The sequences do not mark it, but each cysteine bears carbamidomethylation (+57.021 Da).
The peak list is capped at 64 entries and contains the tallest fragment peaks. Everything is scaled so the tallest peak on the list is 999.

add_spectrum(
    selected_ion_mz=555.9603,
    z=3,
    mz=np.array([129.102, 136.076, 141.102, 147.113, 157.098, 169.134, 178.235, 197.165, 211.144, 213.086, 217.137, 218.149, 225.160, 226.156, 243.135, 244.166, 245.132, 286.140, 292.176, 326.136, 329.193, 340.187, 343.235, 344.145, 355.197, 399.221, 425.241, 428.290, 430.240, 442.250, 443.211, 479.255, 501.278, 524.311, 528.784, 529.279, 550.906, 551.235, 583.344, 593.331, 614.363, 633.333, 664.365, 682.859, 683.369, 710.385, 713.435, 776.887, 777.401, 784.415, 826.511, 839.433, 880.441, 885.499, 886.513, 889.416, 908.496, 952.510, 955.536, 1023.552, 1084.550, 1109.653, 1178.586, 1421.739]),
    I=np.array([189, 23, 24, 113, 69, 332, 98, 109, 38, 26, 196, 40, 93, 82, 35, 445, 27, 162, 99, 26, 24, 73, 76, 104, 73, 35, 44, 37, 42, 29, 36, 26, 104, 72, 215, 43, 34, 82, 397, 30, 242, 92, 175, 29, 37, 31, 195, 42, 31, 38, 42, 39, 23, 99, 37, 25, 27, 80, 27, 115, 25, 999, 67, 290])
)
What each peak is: y1 = 147.113, y2 = 244.166, y6 = 710.385, y7 = 839.433, y8 = 952.510, y9 = 1023.552, y11++ = 633.333, y12++ = 682.859, y13 = 1421.739, y14++ = 776.887, b2 = 245.132, y1-H2O = 129.102, y2-H2O = 226.156, a2 = 217.137
Interpretation: LMGVNQAIEHN[+0.9840]TLPK, probability 0.90
Mass error: +2.1 ppm; Matched intensity: 27%; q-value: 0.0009; Protein match: Protein argonaute-2-like (LOC113497680, A0A7E5VYF7); Order not shown by the fragments: N5-Q6, H10-L13

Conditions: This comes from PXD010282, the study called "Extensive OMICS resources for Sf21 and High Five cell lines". Species in the dataset: Spodoptera frugiperda and Trichoplusia ni. Recorded for this sample: strain: High Five; material: cells; extract: tryptic peptides, high pH reversed-phase prefractionated; method: MaxQuant Andromeda peak list, HCD FTMS. The protein sample was treated with trypsin for digestion. Where isotope peaks gave a fragment's charge, it was converted to its singly charged m/z.